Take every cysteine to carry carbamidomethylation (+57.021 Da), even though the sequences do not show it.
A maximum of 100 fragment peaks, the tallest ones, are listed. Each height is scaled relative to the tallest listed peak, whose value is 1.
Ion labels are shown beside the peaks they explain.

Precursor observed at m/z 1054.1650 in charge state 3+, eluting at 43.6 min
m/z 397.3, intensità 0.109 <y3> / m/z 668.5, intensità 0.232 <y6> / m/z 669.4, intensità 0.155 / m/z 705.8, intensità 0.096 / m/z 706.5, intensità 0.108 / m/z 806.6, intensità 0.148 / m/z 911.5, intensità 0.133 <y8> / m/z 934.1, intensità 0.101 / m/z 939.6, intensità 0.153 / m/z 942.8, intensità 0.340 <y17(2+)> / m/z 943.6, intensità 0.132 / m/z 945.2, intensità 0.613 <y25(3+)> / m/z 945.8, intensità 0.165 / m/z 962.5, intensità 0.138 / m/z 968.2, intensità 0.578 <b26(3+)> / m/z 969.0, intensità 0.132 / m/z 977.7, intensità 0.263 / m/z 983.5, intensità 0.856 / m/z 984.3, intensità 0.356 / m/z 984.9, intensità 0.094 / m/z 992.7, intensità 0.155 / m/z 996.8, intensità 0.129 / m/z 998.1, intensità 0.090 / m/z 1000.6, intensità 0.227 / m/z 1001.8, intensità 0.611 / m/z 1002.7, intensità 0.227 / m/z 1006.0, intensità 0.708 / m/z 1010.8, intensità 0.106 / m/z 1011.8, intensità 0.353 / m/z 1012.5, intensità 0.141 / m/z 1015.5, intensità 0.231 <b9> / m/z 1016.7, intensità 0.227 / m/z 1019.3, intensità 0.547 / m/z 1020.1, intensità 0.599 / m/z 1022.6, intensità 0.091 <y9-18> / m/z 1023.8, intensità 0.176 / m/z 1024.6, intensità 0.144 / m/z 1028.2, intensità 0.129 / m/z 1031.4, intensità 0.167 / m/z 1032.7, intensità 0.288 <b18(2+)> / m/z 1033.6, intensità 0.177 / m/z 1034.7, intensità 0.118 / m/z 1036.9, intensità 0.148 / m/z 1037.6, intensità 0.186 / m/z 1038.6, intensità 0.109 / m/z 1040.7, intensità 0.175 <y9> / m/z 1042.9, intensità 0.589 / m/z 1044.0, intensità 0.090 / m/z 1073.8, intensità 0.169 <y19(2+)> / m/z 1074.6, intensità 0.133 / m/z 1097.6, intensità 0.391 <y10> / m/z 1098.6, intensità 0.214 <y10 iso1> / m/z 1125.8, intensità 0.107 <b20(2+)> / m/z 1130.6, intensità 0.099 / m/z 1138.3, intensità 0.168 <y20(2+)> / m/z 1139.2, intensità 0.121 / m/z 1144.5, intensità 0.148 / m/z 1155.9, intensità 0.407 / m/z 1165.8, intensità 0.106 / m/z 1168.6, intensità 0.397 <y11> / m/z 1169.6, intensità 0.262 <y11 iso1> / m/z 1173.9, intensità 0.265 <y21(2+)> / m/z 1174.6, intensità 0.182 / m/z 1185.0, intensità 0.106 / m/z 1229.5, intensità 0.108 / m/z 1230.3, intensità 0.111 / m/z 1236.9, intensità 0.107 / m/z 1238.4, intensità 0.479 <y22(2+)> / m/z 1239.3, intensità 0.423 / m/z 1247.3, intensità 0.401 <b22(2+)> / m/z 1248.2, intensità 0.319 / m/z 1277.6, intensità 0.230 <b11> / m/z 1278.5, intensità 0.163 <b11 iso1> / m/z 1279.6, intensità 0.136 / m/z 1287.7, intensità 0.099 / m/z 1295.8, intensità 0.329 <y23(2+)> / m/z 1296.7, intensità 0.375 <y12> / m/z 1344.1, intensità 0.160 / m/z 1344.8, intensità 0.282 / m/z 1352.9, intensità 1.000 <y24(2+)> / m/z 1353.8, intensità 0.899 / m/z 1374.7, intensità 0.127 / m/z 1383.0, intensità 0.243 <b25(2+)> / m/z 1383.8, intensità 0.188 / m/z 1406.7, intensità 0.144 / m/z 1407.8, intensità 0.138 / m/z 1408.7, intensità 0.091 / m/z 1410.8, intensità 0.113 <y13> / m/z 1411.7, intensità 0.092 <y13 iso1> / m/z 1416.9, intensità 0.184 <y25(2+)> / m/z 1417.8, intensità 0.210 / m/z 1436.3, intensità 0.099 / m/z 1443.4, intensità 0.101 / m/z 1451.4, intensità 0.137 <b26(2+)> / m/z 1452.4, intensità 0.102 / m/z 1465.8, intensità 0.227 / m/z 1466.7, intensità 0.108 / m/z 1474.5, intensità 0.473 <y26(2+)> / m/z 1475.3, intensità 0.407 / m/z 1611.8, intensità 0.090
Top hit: NVDKNDEAEYVCIAENKAGEQDASIHLK (prob. 99%)
Molecular formula: C132H210N38O50S
Calculated mass: 3159.4779 Da
Error: -1.5 ppm
Bond coverage: 18 of 27
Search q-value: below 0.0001
From protein: Neural cell adhesion molecule 1 (Ncam1, P13595)
Taxon: Mus musculus
Neutral mass: 3159.473 Da

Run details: Derived from Mus musculus. Digestion enzyme: trypsin. Fragmentation: CID; instrument: Orbitrap Fusion ETD. The fragment scans are low resolution (about ±0.5 m/z).